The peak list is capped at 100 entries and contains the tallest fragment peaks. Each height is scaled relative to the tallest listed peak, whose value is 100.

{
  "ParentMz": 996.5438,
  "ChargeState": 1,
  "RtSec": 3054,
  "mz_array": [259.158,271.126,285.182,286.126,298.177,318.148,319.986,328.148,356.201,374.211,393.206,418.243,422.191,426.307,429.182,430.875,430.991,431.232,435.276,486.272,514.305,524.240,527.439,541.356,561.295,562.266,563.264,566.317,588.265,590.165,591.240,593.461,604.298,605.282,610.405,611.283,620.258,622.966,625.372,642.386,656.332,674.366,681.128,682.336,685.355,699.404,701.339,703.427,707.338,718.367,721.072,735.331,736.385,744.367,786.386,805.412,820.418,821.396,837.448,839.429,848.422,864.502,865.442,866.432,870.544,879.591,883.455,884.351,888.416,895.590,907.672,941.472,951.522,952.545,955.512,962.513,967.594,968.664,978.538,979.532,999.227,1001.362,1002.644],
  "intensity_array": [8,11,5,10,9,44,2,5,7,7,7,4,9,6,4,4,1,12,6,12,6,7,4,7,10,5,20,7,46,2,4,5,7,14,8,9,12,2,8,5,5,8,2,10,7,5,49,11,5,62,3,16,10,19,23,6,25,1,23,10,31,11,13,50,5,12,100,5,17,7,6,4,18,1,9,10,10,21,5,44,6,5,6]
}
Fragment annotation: 435.276 -> y3+ +RFI, 566.317 -> y4+ +M, 786.386 -> y6+ +YG, 883.455 -> y7+ +P, 374.211 -> b3+ +IPY, 431.232 -> b4+ +G, 562.266 -> b5+ +M, 718.367 -> b6+ +R, 865.442 -> b7+ +F, 866.432 -> y7-NH3+, 701.339 -> b6-NH3+, 848.422 -> b7-NH3+, 837.448 -> a7+, 978.538 -> prec-H2O+, 979.532 -> prec-NH3+, 318.148 -> int. PYG, 605.282 -> int. PYGMR
Top candidate: IPYGMRFI
Est. probability: 99%
Alternatives: n/a
Calculated mass: 995.5263 Da
Explained intensity: 47%
Taxon: Homo sapiens
Order not shown by the fragments: none

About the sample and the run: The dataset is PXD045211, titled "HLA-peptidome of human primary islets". Sample species: Homo sapiens. Conditions of this sample: material: pancreatic islets; clinical group: non-diabetic donor; treatment: none (untreated); extract: HLA class I-bound peptides (W6/32 immunoprecipitation). Digestion: none; peptides measured without protease treatment. MS used: timsTOF SCP.